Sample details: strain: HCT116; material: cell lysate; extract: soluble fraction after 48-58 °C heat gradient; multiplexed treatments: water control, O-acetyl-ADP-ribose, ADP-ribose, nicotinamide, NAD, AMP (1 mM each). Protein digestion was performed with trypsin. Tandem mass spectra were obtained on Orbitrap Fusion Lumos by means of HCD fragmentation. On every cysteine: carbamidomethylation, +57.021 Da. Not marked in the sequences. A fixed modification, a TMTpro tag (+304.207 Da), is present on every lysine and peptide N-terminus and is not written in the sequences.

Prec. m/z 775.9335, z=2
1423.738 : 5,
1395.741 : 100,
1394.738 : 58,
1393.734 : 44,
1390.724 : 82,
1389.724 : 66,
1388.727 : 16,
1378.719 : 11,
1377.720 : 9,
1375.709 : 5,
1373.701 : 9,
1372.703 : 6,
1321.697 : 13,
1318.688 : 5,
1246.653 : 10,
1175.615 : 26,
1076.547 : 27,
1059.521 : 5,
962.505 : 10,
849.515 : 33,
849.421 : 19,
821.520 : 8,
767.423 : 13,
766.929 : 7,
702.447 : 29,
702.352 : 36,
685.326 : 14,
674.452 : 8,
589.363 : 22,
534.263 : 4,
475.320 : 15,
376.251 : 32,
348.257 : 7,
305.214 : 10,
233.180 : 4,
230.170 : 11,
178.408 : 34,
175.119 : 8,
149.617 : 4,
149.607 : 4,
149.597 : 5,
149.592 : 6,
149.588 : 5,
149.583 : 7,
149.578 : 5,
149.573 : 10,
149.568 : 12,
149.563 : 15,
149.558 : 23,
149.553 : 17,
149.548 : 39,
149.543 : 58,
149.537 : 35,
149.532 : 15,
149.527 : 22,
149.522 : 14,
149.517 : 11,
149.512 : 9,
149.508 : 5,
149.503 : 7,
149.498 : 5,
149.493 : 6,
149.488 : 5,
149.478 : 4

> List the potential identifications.
AVNLFPAGTNSR (99%)

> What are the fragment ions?
y1 175.119, intact tag 305.214, a1 348.257, b1 376.251, b2 475.320, y5 534.263, b3 589.363, a4 674.452, y7-NH3 685.326, y7 702.352, b4 702.447, prec-H2O 2+ 766.929, prec-NH3 2+ 767.423, a5 821.520, y8 849.421, b5 849.515, y9 962.505, y10-NH3 1059.521, y10 1076.547, y11 1175.615